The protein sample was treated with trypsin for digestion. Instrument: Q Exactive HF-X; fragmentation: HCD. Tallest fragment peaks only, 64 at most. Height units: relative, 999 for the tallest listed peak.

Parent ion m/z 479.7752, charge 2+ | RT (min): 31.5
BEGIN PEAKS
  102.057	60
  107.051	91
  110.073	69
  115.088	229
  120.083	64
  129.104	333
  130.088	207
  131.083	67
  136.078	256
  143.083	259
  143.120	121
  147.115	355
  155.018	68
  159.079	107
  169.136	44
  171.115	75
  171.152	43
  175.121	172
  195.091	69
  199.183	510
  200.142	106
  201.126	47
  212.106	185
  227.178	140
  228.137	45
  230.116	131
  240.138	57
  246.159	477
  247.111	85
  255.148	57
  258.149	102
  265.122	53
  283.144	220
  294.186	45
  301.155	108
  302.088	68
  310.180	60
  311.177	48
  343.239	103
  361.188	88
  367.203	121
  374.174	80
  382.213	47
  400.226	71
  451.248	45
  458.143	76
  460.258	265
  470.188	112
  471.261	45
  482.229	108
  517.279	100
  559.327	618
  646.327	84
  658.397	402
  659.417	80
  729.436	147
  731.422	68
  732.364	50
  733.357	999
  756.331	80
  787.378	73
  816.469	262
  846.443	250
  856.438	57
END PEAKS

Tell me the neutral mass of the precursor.
Mass (neutral) 957.536 Da, computed as (m/z − 1.00728) × 2.

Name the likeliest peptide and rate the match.
AASAVVVDAR
Posterior probability: 99%

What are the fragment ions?
175.121,y1
246.159,y2
361.188,y3
460.258,y4
559.327,y5
658.397,y6
729.436,y7
816.469,y8
143.083,b2
230.116,b3
301.155,b4
400.226,b5
212.106,b3-H2O
283.144,b4-H2O
382.213,b5-H2O
115.088,a2
471.261,precursor-NH3^2
240.138,internal SAV-H2O
258.149,internal SAV